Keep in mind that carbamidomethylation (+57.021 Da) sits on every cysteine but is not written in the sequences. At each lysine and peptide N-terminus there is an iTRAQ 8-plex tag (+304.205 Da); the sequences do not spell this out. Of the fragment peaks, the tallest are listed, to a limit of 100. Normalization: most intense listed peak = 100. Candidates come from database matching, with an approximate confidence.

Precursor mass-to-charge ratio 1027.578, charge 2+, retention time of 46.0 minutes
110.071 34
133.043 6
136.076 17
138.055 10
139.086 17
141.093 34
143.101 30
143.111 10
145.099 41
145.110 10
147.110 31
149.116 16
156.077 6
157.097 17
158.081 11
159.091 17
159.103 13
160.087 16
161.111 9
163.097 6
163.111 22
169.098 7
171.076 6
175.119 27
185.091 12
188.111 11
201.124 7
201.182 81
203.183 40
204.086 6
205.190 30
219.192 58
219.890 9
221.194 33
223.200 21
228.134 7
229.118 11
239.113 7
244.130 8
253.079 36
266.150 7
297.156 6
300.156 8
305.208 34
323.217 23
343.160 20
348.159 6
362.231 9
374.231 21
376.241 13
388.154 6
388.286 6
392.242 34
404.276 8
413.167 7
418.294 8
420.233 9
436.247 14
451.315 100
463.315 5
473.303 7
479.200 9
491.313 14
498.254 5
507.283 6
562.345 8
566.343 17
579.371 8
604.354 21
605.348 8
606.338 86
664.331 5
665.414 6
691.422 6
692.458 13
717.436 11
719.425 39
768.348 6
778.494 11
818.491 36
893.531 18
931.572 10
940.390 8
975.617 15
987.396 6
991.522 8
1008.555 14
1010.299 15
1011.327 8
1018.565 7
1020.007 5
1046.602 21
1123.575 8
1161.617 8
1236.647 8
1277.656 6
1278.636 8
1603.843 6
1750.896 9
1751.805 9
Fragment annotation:
392.242 → b(1)
451.315 → y(1)
463.315 → a(2)
473.303 → b(2)-H2O
491.313 → b(2)
566.343 → y(2)
606.338 → b(3)
665.414 → y(3)
691.422 → a(4)
719.425 → b(4)
778.494 → y(4)
818.491 → b(5)
893.531 → y(5)
931.572 → b(6)
991.522 → y(6)-NH3
1008.555 → y(6)
1018.565 → precursor-H2O++
1046.602 → b(7)
1123.575 → y(7)
1161.617 → b(8)
1236.647 → y(8)
1603.843 → b(12)
Top candidate: SVDIVLDN(deam)DLVDK 99%
Monoisotopic mass: 2053.1404 Da
Intensity explained: 28%
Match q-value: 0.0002
Organism: Penaeus vannamei
Order not shown by the fragments: none

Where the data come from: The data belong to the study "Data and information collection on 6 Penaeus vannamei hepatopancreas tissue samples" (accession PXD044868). Sample from Penaeus vannamei. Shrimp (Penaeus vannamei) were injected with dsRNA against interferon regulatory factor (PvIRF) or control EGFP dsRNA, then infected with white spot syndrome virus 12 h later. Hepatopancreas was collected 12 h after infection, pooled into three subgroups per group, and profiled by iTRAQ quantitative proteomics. Experimental condition: material: hepatopancreas; treatment: white spot syndrome virus infection; time: 12 h post infection. Cleavage enzyme: trypsin. Instrument: Q Exactive HF.